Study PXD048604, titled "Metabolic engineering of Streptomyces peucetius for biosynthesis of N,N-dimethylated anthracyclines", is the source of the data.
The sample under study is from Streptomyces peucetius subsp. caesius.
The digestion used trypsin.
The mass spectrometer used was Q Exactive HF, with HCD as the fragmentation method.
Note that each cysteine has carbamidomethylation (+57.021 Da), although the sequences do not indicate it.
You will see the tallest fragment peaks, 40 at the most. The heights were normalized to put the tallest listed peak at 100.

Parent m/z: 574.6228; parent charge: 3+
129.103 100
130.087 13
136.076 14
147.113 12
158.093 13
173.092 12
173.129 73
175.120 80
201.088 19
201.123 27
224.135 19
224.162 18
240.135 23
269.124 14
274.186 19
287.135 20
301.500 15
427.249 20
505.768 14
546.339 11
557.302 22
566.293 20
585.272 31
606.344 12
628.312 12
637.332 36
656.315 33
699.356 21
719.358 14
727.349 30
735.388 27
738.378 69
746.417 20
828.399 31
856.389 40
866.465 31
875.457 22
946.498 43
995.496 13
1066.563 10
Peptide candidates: {"GRDGGAAAAEKTAYVER": 0.99}
Modified residues: none; Chemical formula: C71H116N24O26; Explained intensity: 50%; Cleavages seen: 8 of 16; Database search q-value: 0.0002; Source protein: Small ribosomal subunit protein uS5 (rpsE, A0ABY6IA55); Order not fixed by the main ion series: G1-A7, Y14-E16
Peak annotations: {"136.076": "imm(Y)", "158.093": "y1-17", "173.092": "internal-TA", "175.120": "y1", "201.088": "internal-AE", "287.135": "y2-17", "566.293": "y4", "585.272": "b7", "628.312": "a8", "637.332": "y5", "656.315": "b8", "699.356": "a9", "727.349": "b9", "738.378": "y6", "828.399": "a10", "856.389": "b10", "866.465": "y7", "995.496": "y8", "1066.563": "y9"}